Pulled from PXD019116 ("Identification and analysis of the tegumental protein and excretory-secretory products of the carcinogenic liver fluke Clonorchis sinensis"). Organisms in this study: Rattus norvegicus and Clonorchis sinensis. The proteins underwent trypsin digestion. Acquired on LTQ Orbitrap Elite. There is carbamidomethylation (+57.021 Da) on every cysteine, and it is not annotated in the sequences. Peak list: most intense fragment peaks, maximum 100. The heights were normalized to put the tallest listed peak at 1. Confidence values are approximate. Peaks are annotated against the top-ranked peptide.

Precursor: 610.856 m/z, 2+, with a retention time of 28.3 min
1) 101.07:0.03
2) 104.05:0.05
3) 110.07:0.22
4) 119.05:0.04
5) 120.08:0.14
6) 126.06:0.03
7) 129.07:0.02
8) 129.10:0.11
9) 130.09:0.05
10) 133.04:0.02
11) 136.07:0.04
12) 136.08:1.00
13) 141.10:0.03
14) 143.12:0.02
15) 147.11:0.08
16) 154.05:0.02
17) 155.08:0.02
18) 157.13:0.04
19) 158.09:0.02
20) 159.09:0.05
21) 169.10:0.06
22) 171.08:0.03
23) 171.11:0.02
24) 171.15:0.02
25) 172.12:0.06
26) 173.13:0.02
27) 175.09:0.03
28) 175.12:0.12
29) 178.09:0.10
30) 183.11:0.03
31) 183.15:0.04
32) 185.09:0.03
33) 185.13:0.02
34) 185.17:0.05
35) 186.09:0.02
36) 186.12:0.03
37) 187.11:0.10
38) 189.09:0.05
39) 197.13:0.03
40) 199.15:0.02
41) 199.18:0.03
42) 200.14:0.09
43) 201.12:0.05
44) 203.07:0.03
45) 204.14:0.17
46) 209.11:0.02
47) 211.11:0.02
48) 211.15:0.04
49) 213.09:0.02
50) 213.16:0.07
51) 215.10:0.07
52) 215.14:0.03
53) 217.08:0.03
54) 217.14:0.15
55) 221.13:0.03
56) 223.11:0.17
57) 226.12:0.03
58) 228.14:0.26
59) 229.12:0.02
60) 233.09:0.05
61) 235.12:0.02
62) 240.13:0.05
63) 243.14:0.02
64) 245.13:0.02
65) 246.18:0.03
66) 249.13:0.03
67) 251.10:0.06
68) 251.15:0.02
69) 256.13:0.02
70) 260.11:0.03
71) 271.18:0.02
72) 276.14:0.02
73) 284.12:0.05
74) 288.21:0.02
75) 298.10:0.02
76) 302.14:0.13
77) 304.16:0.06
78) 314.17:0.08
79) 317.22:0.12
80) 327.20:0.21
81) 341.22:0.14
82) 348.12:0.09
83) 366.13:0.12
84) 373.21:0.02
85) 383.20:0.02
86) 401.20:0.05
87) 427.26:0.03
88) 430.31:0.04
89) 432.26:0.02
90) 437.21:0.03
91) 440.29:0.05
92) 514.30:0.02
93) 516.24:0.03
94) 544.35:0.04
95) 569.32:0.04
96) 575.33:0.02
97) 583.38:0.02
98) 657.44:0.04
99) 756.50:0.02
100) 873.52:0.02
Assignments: 129.10 = y1-H2O, 130.09 = y1-NH3, 136.08 = imm Y, 147.11 = y1, 186.12 = y2-H2O, 187.11 = y2-NH3, 204.14 = y2, 223.11 = a2, 233.09 = b2-H2O, 251.10 = b2, 284.12 = internal-SDV-H2O, 302.14 = internal-SDV, 314.17 = internal-DVV, 317.22 = y3, 327.20 = internal-VIN, 341.22 = internal-INL, 348.12 = b3-H2O, 366.13 = b3, 401.20 = internal-SDVV, 427.26 = internal-DVVI, 430.31 = y4, 440.29 = internal-VINL, 544.35 = y5, 657.44 = y6, 756.50 = y7
Peptide call: YSDVVINLIGK
Posterior probability: 0.99
Mods: none | Calculated mass: 1219.6812 Da | Explained intensity: 49% | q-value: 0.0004